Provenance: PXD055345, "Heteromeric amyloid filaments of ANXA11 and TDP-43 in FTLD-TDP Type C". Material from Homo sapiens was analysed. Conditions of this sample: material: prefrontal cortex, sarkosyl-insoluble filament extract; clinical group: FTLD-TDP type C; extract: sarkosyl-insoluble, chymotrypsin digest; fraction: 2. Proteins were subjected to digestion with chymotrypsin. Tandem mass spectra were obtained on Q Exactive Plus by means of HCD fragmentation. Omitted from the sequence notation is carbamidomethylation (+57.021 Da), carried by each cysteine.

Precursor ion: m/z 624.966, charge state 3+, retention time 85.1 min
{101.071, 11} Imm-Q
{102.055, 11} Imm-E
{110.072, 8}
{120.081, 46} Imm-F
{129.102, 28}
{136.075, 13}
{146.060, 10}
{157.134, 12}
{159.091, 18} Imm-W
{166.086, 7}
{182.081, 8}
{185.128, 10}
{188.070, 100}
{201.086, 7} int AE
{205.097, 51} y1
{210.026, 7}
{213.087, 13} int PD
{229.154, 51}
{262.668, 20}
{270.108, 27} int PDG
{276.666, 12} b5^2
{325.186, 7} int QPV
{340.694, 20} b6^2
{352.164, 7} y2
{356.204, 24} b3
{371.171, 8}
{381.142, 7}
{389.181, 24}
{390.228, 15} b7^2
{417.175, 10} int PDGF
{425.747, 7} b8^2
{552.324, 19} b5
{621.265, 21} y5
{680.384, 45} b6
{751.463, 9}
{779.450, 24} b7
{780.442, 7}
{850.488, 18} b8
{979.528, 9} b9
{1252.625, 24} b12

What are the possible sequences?
RAQPVQVAEGSEPDGFW (confidence 0.99)

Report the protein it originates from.
Gelsolin (GSN, P06396), residues 626 to 642.

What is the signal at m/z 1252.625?
The ion b12 gives the peak at m/z 1252.625; it corresponds to the first 12 residues (RAQPVQVAEGSE), charge 1+.

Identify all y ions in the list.
y1, y2 and y5.

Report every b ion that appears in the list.
b3, b5, b6, b7, b8, b9 and b12.